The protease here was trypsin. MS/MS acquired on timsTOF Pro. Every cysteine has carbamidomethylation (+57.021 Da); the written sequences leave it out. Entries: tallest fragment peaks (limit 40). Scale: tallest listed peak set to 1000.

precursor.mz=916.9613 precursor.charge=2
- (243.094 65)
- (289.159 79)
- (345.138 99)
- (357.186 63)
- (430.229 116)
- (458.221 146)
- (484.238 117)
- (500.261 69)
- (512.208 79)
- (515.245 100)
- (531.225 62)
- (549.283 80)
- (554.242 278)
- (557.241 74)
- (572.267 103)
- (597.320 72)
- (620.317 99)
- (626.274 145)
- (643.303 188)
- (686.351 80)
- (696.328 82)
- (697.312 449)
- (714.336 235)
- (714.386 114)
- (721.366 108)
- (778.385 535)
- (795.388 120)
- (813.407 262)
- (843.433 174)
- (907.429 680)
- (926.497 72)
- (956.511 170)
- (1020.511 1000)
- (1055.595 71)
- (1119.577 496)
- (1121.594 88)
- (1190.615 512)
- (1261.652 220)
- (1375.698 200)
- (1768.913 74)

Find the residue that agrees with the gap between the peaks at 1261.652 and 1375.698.
Here the gap is 114.046, a match for asparagine (N) with its residue mass of 114.043.

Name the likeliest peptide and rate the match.
#1 GATDINAAVLEGTAM(+15.99)LNR (very high)

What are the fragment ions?
1020.511	y9
907.429	y8
778.385	y7
1190.615	y11
1119.577	y10
697.312	b8-NH3
813.407	b9
714.336	b8
1261.652	y12
1375.698	y13
643.303	b7
843.433	y8-CH4SO
956.511	y9-CH4SO
458.221	b5
626.274	b7-NH3
795.388	b9-H2O
430.229	a5
714.386	y7-CH4SO
721.366	y6
572.267	b6
345.138	b4
620.317	y5
696.328	b8-H2O
549.283	y4
289.159	y2
926.497	b10

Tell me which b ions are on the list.
b4, b5, b6, b7, b8, b9 and b10.

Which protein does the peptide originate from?
Inter-alpha-trypsin inhibitor heavy chain H3-like (LOC110528433, A0A8C7NZF6, Oncorhynchus mykiss), residues 345 to 362 (other genes whose proteins hold it: 3).